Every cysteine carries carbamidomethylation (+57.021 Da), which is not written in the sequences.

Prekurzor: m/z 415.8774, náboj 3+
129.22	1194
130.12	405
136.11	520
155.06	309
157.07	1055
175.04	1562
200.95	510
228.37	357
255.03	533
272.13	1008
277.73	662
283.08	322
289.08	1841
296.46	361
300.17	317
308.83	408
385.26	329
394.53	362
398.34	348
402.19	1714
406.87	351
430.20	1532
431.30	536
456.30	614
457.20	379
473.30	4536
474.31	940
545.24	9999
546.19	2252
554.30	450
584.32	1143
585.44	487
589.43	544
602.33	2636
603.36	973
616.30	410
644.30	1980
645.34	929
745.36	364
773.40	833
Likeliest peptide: RTGDDVEAINR, very strong
Elemental formula: C49H84N18O20 | Intensity explained: 75% | Bonds covered: 5 of 10 | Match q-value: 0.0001 | From protein: ATP-dependent Clp protease ATP-binding subunit ClpA (clpA, A0A1S1P5W2) | Residues: 638-648 | Observed mass: 1244.610 Da | Order not shown by the fragments: R1-D4, D5-V6, A8-I9
Annotation: y1 +R 175.04; y2 +N 289.08; y4 +AI 473.30; y5 +E 602.33; b4 430.20; b6 +DV 644.30; b7 +E 773.40; y1-H2O 157.07; y2-NH3 272.13; y3-NH3 385.26; y4-NH3 456.30; y5-H2O 584.32; y3 or a4 402.19; b5 or y10^2 545.24; b4 isotope 431.30; y4 isotope 474.31; y5-H2O isotope 585.44; y5 isotope 603.36; b6 isotope 645.34

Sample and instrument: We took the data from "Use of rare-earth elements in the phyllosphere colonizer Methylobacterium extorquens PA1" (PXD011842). Derived from Methylorubrum extorquens PA1. Sample details: strain: PA1; material: bacterial cells. Protease used: trypsin. Instrument = Orbitrap Fusion; fragmentation = HCD. Expect fragment mass errors of up to 0.5 m/z.